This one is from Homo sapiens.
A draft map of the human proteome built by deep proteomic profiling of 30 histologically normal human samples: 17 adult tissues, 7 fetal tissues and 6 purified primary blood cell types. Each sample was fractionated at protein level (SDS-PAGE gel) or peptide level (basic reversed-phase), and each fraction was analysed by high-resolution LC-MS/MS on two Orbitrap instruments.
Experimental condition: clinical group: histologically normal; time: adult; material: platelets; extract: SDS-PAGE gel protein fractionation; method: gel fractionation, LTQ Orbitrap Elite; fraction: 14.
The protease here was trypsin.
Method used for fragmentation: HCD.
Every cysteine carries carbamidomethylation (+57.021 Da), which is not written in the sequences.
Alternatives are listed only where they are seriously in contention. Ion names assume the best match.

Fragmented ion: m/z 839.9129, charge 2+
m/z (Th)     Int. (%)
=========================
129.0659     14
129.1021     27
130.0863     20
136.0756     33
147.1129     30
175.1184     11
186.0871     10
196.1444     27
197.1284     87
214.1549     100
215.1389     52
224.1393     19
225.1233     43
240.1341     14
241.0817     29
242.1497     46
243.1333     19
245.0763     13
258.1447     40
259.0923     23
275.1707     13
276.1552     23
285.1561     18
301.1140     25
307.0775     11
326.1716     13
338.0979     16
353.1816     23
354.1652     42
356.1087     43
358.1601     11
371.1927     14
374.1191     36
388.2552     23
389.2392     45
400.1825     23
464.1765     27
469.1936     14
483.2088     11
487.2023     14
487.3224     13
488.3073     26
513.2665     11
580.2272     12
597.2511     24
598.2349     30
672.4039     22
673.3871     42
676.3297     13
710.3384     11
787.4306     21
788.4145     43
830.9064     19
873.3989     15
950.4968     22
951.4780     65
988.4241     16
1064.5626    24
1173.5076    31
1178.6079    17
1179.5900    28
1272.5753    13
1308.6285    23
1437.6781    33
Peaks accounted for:
147.11 y(1) +K
276.16 y(2) +Q(+0.98)
389.24 y(3) +L
488.31 y(4) +V
673.39 y(6) +GQ
788.41 y(7) +D
951.48 y(8) +Y
1064.56 y(9) +L
1179.59 y(10) +D
1308.63 y(11) +E
1437.68 y(12) +E
242.15 b(2) +QL
371.19 b(3) +E
129.10 y(1)-H2O
130.09 y(1)-NH3
258.14 y(2)-H2O
224.14 b(2)-H2O
225.12 b(2)-NH3
353.18 b(3)-H2O
354.17 b(3)-NH3
483.21 b(4)-NH3
597.25 b(5)-H2O
598.23 b(5)-NH3
710.34 b(6)-H2O
873.40 b(7)-H2O
988.42 b(8)-H2O
1173.51 b(10)-H2O
1272.58 b(11)-H2O
214.15 a(2)
830.91 parent-H2O²⁺
186.09 internal GQ
215.14 internal LE-CO
241.08 internal EE-H2O
243.13 internal LE
245.08 internal ED
259.09 internal EE
285.16 internal GQV
301.11 internal DGQ
356.11 internal EED-H2O
358.16 internal EDL
374.12 internal EED
400.18 internal DGQV
464.18 internal YDGQ
487.20 internal LEED
136.08 Y immonium
Possible peptides:
#1 QLEEDLYDGQVLQ(+0.98)K	0.98
Chemical formula: C73H115N17O28
Error: +0.9 ppm
Bonds covered: 11 of 13
Protein: Beta-parvin (PARVB, Q9HBI1)
Taxon: Homo sapiens
Stretches of unproven order: Q1-L2, G9-Q10